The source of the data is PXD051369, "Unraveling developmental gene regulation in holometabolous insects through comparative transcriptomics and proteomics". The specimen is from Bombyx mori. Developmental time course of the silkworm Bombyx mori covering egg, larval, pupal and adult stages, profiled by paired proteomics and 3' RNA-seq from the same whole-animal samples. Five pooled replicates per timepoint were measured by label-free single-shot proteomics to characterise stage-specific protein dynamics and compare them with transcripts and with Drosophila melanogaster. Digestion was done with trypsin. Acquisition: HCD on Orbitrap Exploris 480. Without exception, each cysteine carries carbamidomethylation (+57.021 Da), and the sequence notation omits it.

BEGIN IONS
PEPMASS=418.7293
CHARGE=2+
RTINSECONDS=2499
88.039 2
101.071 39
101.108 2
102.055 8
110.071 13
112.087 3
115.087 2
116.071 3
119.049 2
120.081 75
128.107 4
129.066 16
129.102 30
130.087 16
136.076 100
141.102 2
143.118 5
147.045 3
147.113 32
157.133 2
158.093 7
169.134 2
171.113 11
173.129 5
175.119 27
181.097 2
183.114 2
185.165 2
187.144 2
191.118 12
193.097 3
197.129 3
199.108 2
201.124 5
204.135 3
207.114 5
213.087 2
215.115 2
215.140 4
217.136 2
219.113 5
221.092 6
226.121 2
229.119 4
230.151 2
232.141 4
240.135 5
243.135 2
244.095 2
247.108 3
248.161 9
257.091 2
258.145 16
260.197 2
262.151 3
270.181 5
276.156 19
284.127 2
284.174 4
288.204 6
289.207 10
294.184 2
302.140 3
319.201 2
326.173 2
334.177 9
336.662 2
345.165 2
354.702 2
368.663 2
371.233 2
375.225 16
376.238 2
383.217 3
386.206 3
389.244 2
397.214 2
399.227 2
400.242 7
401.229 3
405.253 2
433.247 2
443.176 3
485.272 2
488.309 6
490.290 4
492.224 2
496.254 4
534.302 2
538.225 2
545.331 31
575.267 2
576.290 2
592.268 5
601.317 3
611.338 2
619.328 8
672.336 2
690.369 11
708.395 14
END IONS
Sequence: GAYGIVEK (0.99)
Theoretical neutral mass: 835.4440 Da
Backbone bonds with an ion: 6 of 7
Order not shown by the fragments: G1-A2
Explained peaks:
147.113 → y(1)
276.156 → y(2)
375.225 → y(3)
488.309 → y(4)
545.331 → y(5)
708.395 → y(6)
354.702 → y(6)++
129.066 → b(2)
129.102 → y(1)-H2O
130.087 → y(1)-NH3
258.145 → y(2)-H2O
672.336 → b(7)-H2O
101.071 → a(2)
143.118 → int GI-CO
171.113 → int GI
193.097 → int YG-CO
201.124 → int VE-CO
221.092 → int YG
229.119 → int VE
270.181 → int GIV
334.177 → int YGI
399.227 → int GIVE
433.247 → int YGIV
101.108 → imm. K
102.055 → imm. E
136.076 → imm. Y